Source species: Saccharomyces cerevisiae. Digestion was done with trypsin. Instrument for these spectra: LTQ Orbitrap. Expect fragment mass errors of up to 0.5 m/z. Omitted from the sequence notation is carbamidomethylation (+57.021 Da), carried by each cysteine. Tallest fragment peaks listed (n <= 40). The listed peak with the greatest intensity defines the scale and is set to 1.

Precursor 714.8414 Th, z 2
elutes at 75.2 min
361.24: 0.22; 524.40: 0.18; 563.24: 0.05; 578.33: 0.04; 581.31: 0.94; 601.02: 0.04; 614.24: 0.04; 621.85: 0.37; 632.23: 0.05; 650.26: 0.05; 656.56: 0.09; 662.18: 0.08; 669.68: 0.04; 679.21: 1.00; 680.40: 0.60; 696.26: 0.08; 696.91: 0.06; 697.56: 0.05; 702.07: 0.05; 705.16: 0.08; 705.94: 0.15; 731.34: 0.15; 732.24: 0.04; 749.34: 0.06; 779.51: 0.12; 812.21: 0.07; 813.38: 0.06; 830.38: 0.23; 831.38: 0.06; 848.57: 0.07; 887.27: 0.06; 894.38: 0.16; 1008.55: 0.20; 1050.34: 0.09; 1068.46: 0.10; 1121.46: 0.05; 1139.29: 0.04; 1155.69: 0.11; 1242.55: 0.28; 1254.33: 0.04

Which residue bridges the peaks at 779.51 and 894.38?
The gap amounts to 114.87; the matching residue is aspartate (D) at residue mass 115.03.

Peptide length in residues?
13 residues in total.

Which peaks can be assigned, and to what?
361.24: y3 | 524.40: y4 | 581.31: y5 | 680.40: y6 | 779.51: y7 | 894.38: y8 | 1008.55: y9 | 1155.69: y10 | 578.33: y10²⁺ | 1242.55: y11 | 621.85: y11²⁺ | 650.26: b6 | 749.34: b7 | 848.57: b8 | 1068.46: b10 | 563.24: y5-H2O | 632.23: b6-H2O | 731.34: b7-H2O | 830.38: b8-H2O | 1121.46: b11-H2O | 705.94: precursor-H2O²⁺

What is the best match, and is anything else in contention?
SVSFNDVVGYADR - 99%